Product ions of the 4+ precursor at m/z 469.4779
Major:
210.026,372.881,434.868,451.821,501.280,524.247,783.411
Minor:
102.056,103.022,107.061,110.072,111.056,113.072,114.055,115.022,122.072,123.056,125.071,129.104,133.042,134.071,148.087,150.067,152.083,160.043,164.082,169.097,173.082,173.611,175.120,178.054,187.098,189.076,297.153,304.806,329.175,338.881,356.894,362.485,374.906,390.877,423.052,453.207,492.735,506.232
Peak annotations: 175.120 is y(1), 501.280 is y(4), 492.735 is y(8)++, 453.207 is b(4), 524.247 is b(5), 783.411 is y(7)-CH4SO, 506.232 is b(5)-H2O, 110.072 is imm. H
Possible identities: {"HSLDAAPAQHAM[Oxidation]QPQTR": "probable, 90%"}
Modifications: oxidation on M12
Calculated monoisotopic mass: 1873.8853 Da
Mass error: -1.5 ppm
Explained intensity: 49%
Protein match: Uncharacterized protein (CHLRE_12g550450v5, A0A2K3D682)
Residues: 379-395
Organism: Chlamydomonas reinhardtii
Neutral mass: 1873.882 Da
Order taken from the database: H1-D4, A6-Q9, H10-Q13, P14-T16

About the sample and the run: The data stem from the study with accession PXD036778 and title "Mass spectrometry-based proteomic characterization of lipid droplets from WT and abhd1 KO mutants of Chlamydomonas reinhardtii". The biological material was derived from Chlamydomonas reinhardtii. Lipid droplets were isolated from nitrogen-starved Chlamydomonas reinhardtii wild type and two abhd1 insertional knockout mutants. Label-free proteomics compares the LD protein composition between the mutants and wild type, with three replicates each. Experimental condition: material: isolated lipid droplets; treatment: nitrogen starvation; genotype: abhd1-1 knockout. Enzymatic digestion was performed using trypsin. Instrument of acquisition: Q Exactive HF.